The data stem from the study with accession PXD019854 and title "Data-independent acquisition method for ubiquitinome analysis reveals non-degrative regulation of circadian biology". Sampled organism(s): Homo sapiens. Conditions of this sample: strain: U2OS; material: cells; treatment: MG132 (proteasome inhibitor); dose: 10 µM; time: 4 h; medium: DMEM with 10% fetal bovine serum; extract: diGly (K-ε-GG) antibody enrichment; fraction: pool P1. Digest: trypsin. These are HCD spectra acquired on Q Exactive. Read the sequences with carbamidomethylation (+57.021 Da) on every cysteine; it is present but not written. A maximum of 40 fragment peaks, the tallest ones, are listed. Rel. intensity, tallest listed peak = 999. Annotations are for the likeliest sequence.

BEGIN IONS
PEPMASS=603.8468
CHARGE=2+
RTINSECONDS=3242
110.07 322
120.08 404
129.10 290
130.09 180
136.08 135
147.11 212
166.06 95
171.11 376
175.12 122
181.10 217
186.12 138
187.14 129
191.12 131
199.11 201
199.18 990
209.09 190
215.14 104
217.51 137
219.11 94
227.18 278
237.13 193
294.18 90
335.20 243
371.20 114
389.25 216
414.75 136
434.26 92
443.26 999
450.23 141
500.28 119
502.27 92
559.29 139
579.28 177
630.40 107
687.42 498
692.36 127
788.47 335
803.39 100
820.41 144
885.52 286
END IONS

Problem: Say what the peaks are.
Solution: 147.11: y_1+; 389.25: y_2+; 630.40: y_4+; 687.42: y_5+; 788.47: y_6+; 885.52: y_7+; 443.26: y_7++; 209.09: b_2+; 129.10: y_1-H2O+; 130.09: y_1-NH3+; 500.28: y_3-NH3+; 434.26: y_7-H2O++; 502.27: b_5-H2O+; 559.29: b_6-H2O+; 181.10: a_2+; 294.18: a_3+; 171.11: int GL; 199.11: int PT; 371.20: int QK(+114.04)

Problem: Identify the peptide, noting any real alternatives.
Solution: (-17.03)-QPLPTGLQK(+114.04)K - high, 99%

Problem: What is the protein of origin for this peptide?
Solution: Vacuolar protein sorting-associated protein 33A (VPS33A, Q96AX1), residues 527 to 536.

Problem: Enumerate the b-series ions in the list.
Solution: b2.